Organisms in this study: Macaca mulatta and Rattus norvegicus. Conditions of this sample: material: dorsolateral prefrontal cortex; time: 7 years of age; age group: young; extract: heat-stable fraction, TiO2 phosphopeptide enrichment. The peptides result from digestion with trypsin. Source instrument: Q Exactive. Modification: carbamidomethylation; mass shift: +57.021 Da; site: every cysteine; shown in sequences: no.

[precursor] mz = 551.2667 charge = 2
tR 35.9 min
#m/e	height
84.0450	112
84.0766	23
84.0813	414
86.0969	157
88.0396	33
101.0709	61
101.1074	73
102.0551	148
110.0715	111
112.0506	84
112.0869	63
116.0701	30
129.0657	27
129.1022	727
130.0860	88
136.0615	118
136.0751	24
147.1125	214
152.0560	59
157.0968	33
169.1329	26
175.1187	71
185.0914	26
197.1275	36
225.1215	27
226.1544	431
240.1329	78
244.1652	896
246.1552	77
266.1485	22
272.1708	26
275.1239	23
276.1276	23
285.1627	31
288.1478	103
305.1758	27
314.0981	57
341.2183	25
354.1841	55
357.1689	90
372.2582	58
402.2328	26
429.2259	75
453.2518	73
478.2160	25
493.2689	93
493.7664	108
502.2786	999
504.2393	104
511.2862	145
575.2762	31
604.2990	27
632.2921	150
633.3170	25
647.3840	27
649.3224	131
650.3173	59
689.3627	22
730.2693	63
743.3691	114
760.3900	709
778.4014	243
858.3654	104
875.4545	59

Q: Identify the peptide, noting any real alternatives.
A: RMS(+79.97)FQKPK - confident, 99%

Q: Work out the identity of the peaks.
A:
precursor-H3PO4^2+	502.28
y2	244.17
y1-H2O	129.10
b6-H3PO4	760.39
y2-H2O	226.15
imm K-NH3	84.08
y1	147.11
b5-H3PO4	632.29
imm Q-NH3	84.05
b6	858.37
b4-H3PO4	504.24
b2	288.15
b3-H3PO4	357.17
y1-NH3	130.09
b7-H3PO4^2+	429.23
imm K	101.11
b5	730.27
imm R-NH3	112.09
imm Q	101.07
y3	372.26
y5	647.38
b7^2+	478.22

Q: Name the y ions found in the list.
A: y1, y2, y3 and y5.

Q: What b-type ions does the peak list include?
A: b2, b5, b6 and b7.

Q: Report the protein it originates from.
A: Oxidation resistance protein 1 (Oxr1, Q4V8B0, Rattus norvegicus), residues 81 to 88 (not unique: other genes encoding it, 2).